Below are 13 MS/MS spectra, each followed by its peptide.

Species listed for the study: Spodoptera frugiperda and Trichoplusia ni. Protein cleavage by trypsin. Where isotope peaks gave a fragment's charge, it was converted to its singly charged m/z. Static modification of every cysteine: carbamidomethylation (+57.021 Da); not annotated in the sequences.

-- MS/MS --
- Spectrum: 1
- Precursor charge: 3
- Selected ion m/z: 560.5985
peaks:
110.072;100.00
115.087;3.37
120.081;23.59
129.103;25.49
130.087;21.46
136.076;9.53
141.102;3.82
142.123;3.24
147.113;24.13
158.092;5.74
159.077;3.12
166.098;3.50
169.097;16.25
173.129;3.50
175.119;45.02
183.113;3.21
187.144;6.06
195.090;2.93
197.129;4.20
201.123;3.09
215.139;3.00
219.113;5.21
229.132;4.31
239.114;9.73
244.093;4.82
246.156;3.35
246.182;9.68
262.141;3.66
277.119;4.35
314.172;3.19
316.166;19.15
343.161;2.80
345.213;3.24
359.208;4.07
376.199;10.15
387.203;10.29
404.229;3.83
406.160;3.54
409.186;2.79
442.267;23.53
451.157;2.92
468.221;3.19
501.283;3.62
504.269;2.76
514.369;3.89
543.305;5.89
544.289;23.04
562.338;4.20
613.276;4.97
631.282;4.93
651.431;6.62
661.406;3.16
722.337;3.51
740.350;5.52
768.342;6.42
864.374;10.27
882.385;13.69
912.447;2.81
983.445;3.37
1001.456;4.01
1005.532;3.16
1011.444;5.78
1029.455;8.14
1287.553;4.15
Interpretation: HTTQYHNFFEEVK
Estimated confidence: secure, 99%
PTMs: none
Explained intensity: 53%
Bonds covered: 9 of 12
Order not shown by the fragments: H1-T2, T3-Q4
Annotation:
  110.072 H immonium
  129.103 y1-H2O
  147.113 y1
  120.081 F immonium
  130.087 y1-NH3
  882.385 b7
  864.374 b7-H2O
  239.114 b2
  246.182 y2
  136.076 Y immonium
  1029.455 b8
  768.342 b6
  1011.444 b8-H2O
  740.350 a6
  613.276 b5-H2O
  631.282 b5
  277.119 int FE
  1287.553 b10-H2O
  1001.456 a8
  406.160 int FEE
  468.221 b4
  912.447 y7
  409.186 int NFF
  504.269 y4

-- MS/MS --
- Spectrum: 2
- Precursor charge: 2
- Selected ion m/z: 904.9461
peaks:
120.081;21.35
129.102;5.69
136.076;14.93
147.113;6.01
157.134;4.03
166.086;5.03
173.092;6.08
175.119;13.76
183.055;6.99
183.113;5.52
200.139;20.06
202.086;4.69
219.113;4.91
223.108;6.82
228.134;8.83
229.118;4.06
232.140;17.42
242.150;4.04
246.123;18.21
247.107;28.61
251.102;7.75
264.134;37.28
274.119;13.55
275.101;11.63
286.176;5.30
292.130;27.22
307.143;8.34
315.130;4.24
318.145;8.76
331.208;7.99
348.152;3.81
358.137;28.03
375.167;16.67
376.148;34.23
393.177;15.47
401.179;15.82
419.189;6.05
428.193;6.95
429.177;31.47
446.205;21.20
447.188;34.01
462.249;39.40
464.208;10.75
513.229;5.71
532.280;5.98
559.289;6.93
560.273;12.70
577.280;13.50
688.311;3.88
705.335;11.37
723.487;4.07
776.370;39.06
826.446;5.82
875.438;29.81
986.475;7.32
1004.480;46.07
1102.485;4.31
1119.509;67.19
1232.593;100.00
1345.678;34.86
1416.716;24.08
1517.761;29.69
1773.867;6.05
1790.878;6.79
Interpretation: QYTAILDEVAQDMVGR
Estimated confidence: secure, 99%
PTMs: none
Explained intensity: 61%
Bonds covered: 13 of 15
Order not shown by the fragments: Q1-Y2
Annotation:
  1119.509 y10
  1004.480 y9
  462.249 y4
  776.370 y7
  264.134 a2
  1345.678 y12
  376.148 b3-NH3
  447.188 b4-NH3
  875.438 y8
  1517.761 y14
  292.130 b2
  1416.716 y13
  446.205 b4-H2O
  232.140 y2
  375.167 b3-H2O
  393.177 b3
  136.076 Y immonium
  175.119 y1
  274.119 b2-H2O
  577.280 y5
  560.273 b5-NH3
  275.101 b2-NH3
  705.335 y6
  331.208 y3
  986.475 y9-H2O
  559.289 b5-H2O
  173.092 int TA
  286.176 int TAI
  1102.485 y10-NH3
  315.130 int AQD
  229.118 int LD
  688.311 y6-NH3

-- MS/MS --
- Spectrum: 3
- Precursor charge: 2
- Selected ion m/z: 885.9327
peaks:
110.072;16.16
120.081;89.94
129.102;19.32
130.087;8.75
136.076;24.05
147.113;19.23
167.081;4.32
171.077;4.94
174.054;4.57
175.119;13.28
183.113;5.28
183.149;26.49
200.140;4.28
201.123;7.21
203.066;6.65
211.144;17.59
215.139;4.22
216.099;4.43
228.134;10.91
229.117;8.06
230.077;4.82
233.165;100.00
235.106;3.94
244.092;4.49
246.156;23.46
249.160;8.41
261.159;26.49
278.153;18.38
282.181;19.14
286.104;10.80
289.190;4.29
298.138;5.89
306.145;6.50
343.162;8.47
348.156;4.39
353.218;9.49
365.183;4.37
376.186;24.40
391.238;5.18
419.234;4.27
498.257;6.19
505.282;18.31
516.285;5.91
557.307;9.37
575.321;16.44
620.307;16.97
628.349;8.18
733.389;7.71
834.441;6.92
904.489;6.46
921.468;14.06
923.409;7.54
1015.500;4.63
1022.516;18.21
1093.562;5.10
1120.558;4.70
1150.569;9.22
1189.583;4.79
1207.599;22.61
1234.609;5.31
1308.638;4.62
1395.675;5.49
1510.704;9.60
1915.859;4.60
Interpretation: FIDSTGGATSTIDNIMK
Estimated confidence: secure, 99%
PTMs: none
Explained intensity: 63%
Bonds covered: 15 of 16
Order not shown by the fragments: F1-I2
Annotation:
  233.165 a2
  120.081 F immonium
  261.159 b2
  376.186 b3
  1207.599 y12
  129.102 y1-H2O
  147.113 y1
  278.153 y2
  505.282 y4
  1022.516 y9
  620.307 y5
  921.468 y8
  228.134 int NI
  1510.704 y15
  1150.569 y11
  130.087 y1-NH3
  343.162 int IDN
  229.117 int ID
  733.389 y6
  201.123 int ID-CO
  834.441 y7
  203.066 int DS
  1395.675 y14
  391.238 y3
  1093.562 y10
  230.077 int DN
  1189.583 y12-H2O
  1308.638 y13
  216.099 int TGG
  200.140 int NI-CO
  215.139 int TI

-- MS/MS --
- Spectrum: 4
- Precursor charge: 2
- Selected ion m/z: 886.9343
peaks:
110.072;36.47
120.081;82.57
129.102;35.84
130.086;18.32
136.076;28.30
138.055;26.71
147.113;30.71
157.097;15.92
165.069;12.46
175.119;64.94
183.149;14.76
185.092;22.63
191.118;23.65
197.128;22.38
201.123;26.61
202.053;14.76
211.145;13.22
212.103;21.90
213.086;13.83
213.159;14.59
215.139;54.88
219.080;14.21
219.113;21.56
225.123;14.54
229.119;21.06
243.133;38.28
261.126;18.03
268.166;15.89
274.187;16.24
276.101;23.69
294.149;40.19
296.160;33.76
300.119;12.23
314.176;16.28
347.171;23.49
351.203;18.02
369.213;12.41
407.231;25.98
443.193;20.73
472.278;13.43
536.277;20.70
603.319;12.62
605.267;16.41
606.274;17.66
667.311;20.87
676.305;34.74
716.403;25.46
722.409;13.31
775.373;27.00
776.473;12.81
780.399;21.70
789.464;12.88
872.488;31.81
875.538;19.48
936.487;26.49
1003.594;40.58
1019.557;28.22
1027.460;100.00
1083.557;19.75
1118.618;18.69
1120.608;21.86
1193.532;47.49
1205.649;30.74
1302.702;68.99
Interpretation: ELAM[+15.9949]QTFGVLMELM[+15.9949]K
Estimated confidence: secure, 99%
PTMs: oxidation on M4 and oxidation on M14
Explained intensity: 39%
Bonds covered: 10 of 14
Order not shown by the fragments: E1-L2, M4-T6, G8-V9
Annotation:
  120.081 F immonium
  215.139 a2
  294.149 y2
  243.133 b2
  129.102 y1-H2O
  296.160 b3-H2O
  872.488 y8-CH4SO
  147.113 y1
  1019.557 y9-CH4SO
  936.487 y8
  407.231 y3
  716.403 y6-CH4SO
  1120.608 y10-CH4SO
  780.399 y6
  667.311 y5
  443.193 b4-H2O
  536.277 y4
  1083.557 y9
  130.086 y1-NH3
  314.176 b3
  225.123 b2-H2O
  472.278 y4-CH4SO
  603.319 y5-CH4SO

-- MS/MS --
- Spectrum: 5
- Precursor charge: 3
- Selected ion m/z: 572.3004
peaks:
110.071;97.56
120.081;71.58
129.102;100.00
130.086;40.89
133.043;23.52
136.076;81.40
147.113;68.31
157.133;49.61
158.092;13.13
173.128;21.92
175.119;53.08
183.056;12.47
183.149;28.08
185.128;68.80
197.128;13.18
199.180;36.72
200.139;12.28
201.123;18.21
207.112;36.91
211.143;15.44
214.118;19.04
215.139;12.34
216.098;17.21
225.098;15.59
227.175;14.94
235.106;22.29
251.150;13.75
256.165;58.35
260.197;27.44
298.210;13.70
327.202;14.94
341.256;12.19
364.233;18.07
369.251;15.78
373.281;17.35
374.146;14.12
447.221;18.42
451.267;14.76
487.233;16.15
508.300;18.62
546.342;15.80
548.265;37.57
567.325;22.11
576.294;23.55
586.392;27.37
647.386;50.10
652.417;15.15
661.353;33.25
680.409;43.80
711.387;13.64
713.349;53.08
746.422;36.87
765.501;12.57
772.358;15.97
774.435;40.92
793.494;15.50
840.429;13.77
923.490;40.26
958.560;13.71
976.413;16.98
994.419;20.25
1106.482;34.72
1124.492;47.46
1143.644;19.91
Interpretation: LIHSIM[+15.9949]EECGGVLIK
Estimated confidence: secure, 99%
PTMs: oxidation on M6
Explained intensity: 35%
Bonds covered: 10 of 14
Order not shown by the fragments: I5-M6, G10-V12
Annotation:
  129.102 y1-H2O
  110.071 H immonium
  147.113 y1
  647.386 b6-CH4SO
  130.086 y1-NH3
  746.422 y7
  199.180 a2
  260.197 y2
  586.392 y6
  133.043 C(cam) immonium
  214.118 int GGV
  364.233 b3
  373.281 y3
  546.342 b5-H2O
  227.175 b2
  327.202 int GGVL
  451.267 b4
  374.146 int CGGV
  840.429 b7
  711.387 b6

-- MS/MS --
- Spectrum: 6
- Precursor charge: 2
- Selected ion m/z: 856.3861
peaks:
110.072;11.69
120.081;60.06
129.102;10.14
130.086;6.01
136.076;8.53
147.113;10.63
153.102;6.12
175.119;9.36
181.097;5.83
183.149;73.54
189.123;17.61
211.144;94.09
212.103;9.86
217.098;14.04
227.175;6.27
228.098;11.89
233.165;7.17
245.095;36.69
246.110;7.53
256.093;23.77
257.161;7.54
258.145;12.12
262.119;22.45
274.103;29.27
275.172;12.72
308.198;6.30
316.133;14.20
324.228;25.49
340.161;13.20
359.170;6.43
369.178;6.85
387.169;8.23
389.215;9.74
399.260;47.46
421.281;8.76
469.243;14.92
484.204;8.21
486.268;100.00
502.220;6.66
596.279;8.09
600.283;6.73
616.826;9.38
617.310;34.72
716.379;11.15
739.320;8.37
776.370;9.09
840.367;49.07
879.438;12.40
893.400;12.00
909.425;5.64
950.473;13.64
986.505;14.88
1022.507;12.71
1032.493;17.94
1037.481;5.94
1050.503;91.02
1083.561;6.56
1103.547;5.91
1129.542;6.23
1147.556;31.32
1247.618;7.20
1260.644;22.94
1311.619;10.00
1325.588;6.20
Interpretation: DGTLDMEAYVMPNQK
Estimated confidence: secure, 99%
PTMs: none
Explained intensity: 31%
Bonds covered: 11 of 14
Order not shown by the fragments: D1-T3, M6-E7
Annotation:
  486.268 y4
  617.310 y5
  274.103 b3
  256.093 b3-H2O
  469.243 y4-NH3
  950.473 y8
  340.161 int PNQ
  275.172 y2
  879.438 y7
  258.145 y2-NH3
  716.379 y6
  147.113 y1
  129.102 y1-H2O
  389.215 y3
  136.076 Y immonium
  484.204 b5-H2O
  257.161 y2-H2O
  246.110 a3
  369.178 b4-H2O
  600.283 y5-NH3
  502.220 b5
  1325.588 y11
  130.086 y1-NH3

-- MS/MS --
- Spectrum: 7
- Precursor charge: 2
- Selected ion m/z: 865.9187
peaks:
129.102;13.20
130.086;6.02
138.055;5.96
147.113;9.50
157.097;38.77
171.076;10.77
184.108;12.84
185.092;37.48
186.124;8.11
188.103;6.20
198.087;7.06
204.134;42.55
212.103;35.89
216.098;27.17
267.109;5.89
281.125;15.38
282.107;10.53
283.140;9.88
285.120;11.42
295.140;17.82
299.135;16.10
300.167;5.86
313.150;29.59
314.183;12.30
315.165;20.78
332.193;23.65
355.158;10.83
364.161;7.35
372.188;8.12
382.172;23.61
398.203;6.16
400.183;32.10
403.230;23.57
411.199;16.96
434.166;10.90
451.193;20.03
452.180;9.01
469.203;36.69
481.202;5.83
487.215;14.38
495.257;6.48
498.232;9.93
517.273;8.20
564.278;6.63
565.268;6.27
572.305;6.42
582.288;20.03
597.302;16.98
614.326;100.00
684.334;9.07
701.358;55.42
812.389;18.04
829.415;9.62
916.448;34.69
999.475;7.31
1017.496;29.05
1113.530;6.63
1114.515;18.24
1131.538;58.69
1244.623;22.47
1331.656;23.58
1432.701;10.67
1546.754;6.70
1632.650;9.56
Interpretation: SPNTSINTSQSPNAQGK
Estimated confidence: secure, 99%
PTMs: none
Explained intensity: 86%
Bonds covered: 15 of 16
Protein's organism: Spodoptera frugiperda
Order not shown by the fragments: S1-P2
Annotation:
  614.326 y6
  1131.538 y11
  701.358 y7
  204.134 y2
  157.097 a2
  185.092 b2
  469.203 b5-H2O
  212.103 int PN
  916.448 y9
  400.183 b4
  313.150 int PNT
  1017.496 y10
  216.098 int NT
  332.193 y3
  382.172 b4-H2O
  1331.656 y13
  403.230 y4
  1244.623 y12
  315.165 y3-NH3
  582.288 b6-H2O
  1114.515 y11-NH3
  812.389 y8-NH3
  295.140 int PNT-H2O
  597.302 y6-NH3
  411.199 int PNAQ
  299.135 b3
  281.125 b3-H2O
  487.215 b5
  129.102 y1-H2O
  184.108 int PN-CO
  314.183 y3-H2O
  1432.701 y14
  282.107 b3-NH3
  283.140 int PNA
  829.415 y8
  147.113 y1
  684.334 y7-NH3
  517.273 y5
  372.188 a4
  186.124 y2-H2O
  198.087 int NT-H2O
  1546.754 y15
  1113.530 y11-H2O
  188.103 int NT-CO
  130.086 y1-NH3

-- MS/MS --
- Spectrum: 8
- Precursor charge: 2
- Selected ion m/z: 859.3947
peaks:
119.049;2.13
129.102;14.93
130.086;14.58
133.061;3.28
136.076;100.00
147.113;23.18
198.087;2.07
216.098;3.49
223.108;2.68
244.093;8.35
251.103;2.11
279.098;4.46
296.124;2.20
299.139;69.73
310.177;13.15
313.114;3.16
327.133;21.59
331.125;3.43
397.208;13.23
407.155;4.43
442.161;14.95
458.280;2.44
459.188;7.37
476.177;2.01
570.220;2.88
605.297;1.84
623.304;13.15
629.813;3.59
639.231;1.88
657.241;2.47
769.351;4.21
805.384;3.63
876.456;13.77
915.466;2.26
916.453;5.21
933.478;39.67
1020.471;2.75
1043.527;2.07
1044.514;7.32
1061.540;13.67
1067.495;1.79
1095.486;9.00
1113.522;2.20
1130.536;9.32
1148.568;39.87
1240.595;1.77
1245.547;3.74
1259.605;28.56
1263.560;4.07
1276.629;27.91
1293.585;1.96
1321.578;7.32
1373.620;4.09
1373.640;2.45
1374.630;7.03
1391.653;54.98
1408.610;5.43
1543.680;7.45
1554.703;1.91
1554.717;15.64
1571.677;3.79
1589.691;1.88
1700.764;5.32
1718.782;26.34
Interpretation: YYDQSQGPRPESYK
Estimated confidence: secure, 99%
PTMs: none
Explained intensity: 88%
Bonds covered: 11 of 13
Order not shown by the fragments: P8-R9, P10-E11
Annotation:
  136.076 Y immonium
  299.139 a2
  1391.653 y12
  1148.568 y10
  933.478 y8
  1259.605 y11-NH3
  1276.629 y11
  147.113 y1
  327.133 b2
  1554.717 y13
  442.161 b3
  129.102 y1-H2O
  130.086 y1-NH3
  876.456 y7
  1061.540 y9
  397.208 y3
  310.177 y2
  623.304 y5
  1095.486 b9
  244.093 int DQ
  1543.680 a13
  1321.578 b11
  1044.514 y9-NH3
  1374.630 y12-NH3
  1408.610 b12
  916.453 y8-NH3
  279.098 int YD
  407.155 int YDQ
  769.351 y13-NH3++
  1571.677 b13
  629.813 y11-H2O++
  216.098 int QS
  331.125 int DQS
  313.114 int DQS-H2O
  570.220 b4
  223.108 int SY-CO
  1373.640 y12-H2O
  915.466 y8-H2O
  251.103 int SY
  198.087 int QS-H2O
  1043.527 y9-H2O
  1293.585 a11
  605.297 y5-H2O
  1067.495 a9

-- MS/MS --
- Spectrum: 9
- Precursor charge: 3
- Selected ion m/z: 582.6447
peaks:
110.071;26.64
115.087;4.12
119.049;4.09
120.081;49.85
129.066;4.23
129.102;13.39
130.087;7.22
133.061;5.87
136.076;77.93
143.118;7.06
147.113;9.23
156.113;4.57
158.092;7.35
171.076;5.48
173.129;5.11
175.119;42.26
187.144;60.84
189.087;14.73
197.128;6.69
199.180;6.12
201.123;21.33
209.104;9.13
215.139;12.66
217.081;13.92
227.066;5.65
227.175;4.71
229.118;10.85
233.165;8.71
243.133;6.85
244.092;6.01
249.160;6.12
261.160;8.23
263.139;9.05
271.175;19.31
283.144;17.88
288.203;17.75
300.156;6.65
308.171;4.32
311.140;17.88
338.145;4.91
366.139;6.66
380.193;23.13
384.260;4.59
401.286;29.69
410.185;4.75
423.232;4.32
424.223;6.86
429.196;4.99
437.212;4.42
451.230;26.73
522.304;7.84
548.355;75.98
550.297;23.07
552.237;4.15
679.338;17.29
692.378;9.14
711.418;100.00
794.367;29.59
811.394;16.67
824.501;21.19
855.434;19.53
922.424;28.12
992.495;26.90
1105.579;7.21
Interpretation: LEHAVEDQLYFILR
Estimated confidence: secure, 99%
PTMs: none
Explained intensity: 73%
Bonds covered: 12 of 13
Order not shown by the fragments: L1-E2
Annotation:
  711.418 y5
  136.076 Y immonium
  548.355 y4
  120.081 F immonium
  175.119 y1
  401.286 y3
  794.367 b7
  922.424 b8
  451.230 b4
  110.071 H immonium
  380.193 b3
  550.297 b5
  201.123 int VE-CO
  824.501 y6
  271.175 y2-NH3
  283.144 int YF-CO
  311.140 int YF
  288.203 y2
  679.338 b6
  215.139 a2
  229.118 int VE
  209.104 int HA
  233.165 int FI-CO
  261.160 int FI
  522.304 a5
  158.092 y1-NH3
  424.223 int LYF
  243.133 b2
  300.156 int AVE
  199.180 int IL-CO
  244.092 int DQ
  338.145 int EHA
  227.175 int IL
  384.260 y3-NH3
  437.212 int EHAV
  308.171 int HAV
  423.232 a4

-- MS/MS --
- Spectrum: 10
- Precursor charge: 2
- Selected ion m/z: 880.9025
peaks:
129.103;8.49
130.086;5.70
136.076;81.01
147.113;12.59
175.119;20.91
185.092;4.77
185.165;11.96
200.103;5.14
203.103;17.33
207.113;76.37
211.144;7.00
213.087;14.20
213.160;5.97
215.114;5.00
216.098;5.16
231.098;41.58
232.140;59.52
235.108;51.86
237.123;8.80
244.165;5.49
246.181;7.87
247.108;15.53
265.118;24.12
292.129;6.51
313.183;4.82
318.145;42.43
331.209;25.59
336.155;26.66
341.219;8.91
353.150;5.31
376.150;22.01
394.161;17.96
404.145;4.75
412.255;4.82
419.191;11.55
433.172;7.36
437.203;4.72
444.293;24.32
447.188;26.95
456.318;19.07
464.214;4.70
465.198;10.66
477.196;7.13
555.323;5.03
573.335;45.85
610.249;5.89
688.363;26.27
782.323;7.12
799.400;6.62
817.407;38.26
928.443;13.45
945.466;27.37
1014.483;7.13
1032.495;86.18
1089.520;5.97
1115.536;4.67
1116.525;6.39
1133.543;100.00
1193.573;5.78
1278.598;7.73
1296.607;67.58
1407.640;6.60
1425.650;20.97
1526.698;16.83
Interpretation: AYTEYTSQEDELVGR
Estimated confidence: secure, 99%
PTMs: none
Explained intensity: 88%
Bonds covered: 13 of 14
Order not shown by the fragments: A1-Y2
Annotation:
  1133.543 y10
  1032.495 y9
  136.076 Y immonium
  207.113 a2
  1296.607 y11
  232.140 y2
  235.108 b2
  573.335 y5
  318.145 b3-H2O
  231.098 int TE
  817.407 y7
  945.466 y8
  447.188 b4-H2O
  336.155 b3
  688.363 y6
  331.209 y3
  444.293 y4
  265.118 int YT
  376.150 int YTE-H2O
  1425.650 y12
  175.119 y1
  394.161 int YTE
  203.103 int TE-CO
  1526.698 y13
  247.108 int YT-H2O
  213.087 int TE-H2O
  928.443 y8-NH3
  185.165 int LV-CO
  465.198 b4
  237.123 int YT-CO
  1278.598 y11-H2O
  1014.483 y9-H2O
  799.400 y7-H2O
  1407.640 y12-H2O
  1116.525 y10-NH3
  213.160 int LV
  610.249 b5-H2O
  216.098 int SQ
  555.323 y5-H2O
  215.114 y2-NH3
  437.203 a4
  1115.536 y10-H2O

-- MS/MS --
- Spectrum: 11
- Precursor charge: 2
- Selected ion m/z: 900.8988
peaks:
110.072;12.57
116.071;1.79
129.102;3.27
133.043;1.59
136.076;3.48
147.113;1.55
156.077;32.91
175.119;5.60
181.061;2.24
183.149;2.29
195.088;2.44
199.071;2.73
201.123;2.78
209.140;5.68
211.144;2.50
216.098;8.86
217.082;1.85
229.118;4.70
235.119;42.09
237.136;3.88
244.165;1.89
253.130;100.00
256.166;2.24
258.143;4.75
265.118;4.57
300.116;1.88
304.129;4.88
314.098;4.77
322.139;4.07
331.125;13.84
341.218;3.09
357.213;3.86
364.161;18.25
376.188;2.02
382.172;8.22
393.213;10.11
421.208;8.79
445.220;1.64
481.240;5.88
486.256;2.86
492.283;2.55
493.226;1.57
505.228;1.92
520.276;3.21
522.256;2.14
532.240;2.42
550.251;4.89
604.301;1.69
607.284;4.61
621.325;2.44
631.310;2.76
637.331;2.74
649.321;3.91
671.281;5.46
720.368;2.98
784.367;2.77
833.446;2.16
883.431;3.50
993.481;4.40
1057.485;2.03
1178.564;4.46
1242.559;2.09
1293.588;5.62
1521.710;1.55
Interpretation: SQDIDGQCLLSFM[+15.9949]DR
Estimated confidence: probable, 90%
PTMs: oxidation on M13
Explained intensity: 18%
Bonds covered: 7 of 14
Protein's organism: Spodoptera frugiperda
Order not shown by the fragments: S1-Q2, I4-D5, G6-Q7, C8-L9, S11-D14
Annotation:
  331.125 b3
  216.098 b2
  1293.588 y11-CH4SO
  175.119 y1
  671.281 y5
  314.098 b3-NH3
  607.284 y5-CH4SO
  1178.564 y10-CH4SO
  993.481 y8-CH4SO
  720.368 y6-CH4SO
  784.367 y6
  199.071 b2-NH3
  833.446 y7-CH4SO
  1242.559 y10
  1057.485 y8
  133.043 C(cam) immonium
  1521.710 y13-CH4SO

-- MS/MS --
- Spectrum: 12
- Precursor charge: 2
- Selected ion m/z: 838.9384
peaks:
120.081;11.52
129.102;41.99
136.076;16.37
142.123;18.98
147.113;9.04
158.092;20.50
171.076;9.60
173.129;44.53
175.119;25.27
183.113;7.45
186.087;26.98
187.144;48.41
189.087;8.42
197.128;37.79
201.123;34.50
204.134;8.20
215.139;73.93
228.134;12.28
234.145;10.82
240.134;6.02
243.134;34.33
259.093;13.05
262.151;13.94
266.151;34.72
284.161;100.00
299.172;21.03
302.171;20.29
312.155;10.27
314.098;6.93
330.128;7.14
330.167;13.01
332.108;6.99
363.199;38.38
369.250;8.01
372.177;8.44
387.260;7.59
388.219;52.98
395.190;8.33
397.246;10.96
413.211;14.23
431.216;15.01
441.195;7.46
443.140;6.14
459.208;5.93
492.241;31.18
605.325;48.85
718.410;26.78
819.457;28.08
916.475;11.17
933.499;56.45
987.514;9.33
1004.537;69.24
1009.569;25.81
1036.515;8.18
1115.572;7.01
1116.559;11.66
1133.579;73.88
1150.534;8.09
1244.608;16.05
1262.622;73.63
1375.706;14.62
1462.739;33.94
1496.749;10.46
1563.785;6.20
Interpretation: ITSLEEANTILETSR
Estimated confidence: secure, 99%
PTMs: none
Explained intensity: 76%
Bonds covered: 14 of 14
Order not shown by the fragments: none
Annotation:
  284.161 b3-H2O
  215.139 b2
  1133.579 y10
  1262.622 y11
  1004.537 y9
  933.499 y8
  605.325 y5
  187.144 a2
  173.129 int SL-CO
  363.199 y3
  197.128 b2-H2O
  201.123 int SL
  243.134 int LE
  1462.739 y13
  492.241 y4
  819.457 y7
  186.087 int AN
  718.410 y6
  175.119 y1
  158.092 y1-NH3
  302.171 b3
  1244.608 y11-H2O
  431.216 int TSLE
  1375.706 y12
  262.151 y2
  259.093 int EE
  330.167 int SLE
  1116.559 y10-NH3
  916.475 y8-NH3
  397.246 b4-H2O
  312.155 int SLE-H2O
  171.076 int TS-H2O
  987.514 y9-NH3
  372.177 int LEE
  189.087 int TS
  183.113 int SL-H2O
  330.128 int EEA
  1115.572 y10-H2O
  1563.785 y14
  459.208 int SLEE

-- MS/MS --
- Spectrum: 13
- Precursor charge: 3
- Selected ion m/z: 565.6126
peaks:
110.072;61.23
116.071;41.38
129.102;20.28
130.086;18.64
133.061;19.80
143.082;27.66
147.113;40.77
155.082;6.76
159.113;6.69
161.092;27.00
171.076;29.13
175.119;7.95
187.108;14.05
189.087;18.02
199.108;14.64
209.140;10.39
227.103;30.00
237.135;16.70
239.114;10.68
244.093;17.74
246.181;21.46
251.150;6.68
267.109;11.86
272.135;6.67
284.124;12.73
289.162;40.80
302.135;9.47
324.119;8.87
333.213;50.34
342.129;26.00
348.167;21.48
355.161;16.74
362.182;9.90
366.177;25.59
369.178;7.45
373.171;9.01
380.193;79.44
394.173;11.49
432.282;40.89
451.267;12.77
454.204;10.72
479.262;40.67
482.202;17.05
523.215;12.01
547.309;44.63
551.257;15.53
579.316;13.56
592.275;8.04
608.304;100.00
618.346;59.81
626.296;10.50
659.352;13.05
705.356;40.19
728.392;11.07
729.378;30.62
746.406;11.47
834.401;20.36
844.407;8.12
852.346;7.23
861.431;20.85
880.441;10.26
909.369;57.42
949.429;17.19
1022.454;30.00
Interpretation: LEHVEPEDQADVSVK
Estimated confidence: secure, 99%
PTMs: none
Explained intensity: 68%
Bonds covered: 12 of 14
Protein's organism: Spodoptera frugiperda
Order not shown by the fragments: L1-H3
Annotation:
  608.304 b5
  380.193 b3
  110.072 H immonium
  618.346 y6
  333.213 y3
  547.309 y5
  432.282 y4
  147.113 y1
  479.262 b4
  705.356 b6
  729.378 y7-NH3
  227.103 int EP
  342.129 int PED
  366.177 int EHV
  348.167 int EHV-H2O
  246.181 y2
  861.431 y8
  834.401 b7
  129.102 y1-H2O
  130.086 y1-NH3
  244.093 int DQ
  949.429 b8
  237.135 int HV
  199.108 int EP-CO
  187.108 int VS
  451.267 a4
  284.124 int DVS-H2O
  267.109 int EH
  746.406 y7
  728.392 y7-H2O
  239.114 int EH-CO
  209.140 int HV-CO
  362.182 b3-H2O
  302.135 int DVS
  373.171 int ADVS
  324.119 int PED-H2O
  844.407 y8-NH3
  159.113 int VS-CO